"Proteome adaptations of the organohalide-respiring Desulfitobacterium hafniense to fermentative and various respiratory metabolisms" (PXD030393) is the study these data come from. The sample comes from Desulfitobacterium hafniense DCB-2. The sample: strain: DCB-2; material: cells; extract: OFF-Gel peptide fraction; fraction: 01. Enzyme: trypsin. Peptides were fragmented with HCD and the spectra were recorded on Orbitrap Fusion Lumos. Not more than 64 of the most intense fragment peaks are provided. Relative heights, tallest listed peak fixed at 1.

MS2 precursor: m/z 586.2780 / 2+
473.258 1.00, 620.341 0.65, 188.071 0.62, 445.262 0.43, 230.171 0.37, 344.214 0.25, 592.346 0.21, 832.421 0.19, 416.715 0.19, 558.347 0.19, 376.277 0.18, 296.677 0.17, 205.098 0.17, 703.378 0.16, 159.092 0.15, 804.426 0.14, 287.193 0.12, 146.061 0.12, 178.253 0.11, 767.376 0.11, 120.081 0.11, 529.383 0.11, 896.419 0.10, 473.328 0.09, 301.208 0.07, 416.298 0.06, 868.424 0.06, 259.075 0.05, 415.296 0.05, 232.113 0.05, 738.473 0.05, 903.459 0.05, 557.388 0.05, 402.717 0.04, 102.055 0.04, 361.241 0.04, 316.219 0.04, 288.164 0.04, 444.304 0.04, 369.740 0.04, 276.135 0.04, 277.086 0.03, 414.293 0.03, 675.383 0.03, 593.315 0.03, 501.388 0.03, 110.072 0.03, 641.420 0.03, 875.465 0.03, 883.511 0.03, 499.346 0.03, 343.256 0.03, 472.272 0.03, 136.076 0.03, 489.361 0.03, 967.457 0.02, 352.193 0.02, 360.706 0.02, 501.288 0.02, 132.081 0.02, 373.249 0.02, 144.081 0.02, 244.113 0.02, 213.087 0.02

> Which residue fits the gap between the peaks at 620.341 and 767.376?
gap=147.035; residue=methionine (M) with oxidation; residue mass=147.035

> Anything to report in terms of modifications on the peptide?
Yep: a TMT 6/10/11-plex tag on the N-terminus and oxidation on M4.

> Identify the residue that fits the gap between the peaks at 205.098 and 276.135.
Observed 71.037, residue mass 71.037, matched to alanine (A).

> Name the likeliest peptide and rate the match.
[TMT6plex]-GWFM[Oxidation]EAW
Assignment confidence: 98%
Other possibilities: nothing close

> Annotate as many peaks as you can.
205.10: y1+; 276.14: y2+; 287.19: b1+; 620.34: b3+; 767.38: b4+; 896.42: b5+; 967.46: b6+; 703.38: b4-CH4SO+; 832.42: b5-CH4SO+; 903.46: b6-CH4SO+; 592.35: a3+; 868.42: a5+; 102.06: imm(E); 120.08: imm(F); 159.09: imm(W); 230.17: cleaved tag